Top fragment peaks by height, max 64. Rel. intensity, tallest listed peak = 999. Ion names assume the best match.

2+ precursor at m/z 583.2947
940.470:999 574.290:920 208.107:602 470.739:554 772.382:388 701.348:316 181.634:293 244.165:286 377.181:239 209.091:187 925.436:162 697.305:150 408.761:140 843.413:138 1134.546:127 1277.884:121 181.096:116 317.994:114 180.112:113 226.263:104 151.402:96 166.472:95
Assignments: 244.17 (y2) | 701.35 (y7) | 772.38 (y8) | 843.41 (y9) | 940.47 (y10) | 470.74 (y10^2) | 208.11 (b2-18) | 209.09 (b2-17) | 377.18 (b4-17) | 574.29 (p-18^2)
Best match: QPPAAAEGEAPK 90%
Elemental formula: C50H80N14O18
Theoretical neutral mass: 1164.5775 Da
Bond coverage: 5 of 11
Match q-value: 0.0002
Protein: Protein BMH1 (BMH1, P29311)
Residues: 256-267
Protein's organism: Saccharomyces cerevisiae

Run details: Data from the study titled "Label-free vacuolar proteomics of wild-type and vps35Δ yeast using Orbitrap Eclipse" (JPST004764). Material from Saccharomyces cerevisiae was analysed. Conditions of this sample: strain: BY4741; material: isolated vacuoles; genotype: wild type; time: stationary phase. The protease here was trypsin. Instrument used: Orbitrap Eclipse. Fragmentation used: HCD.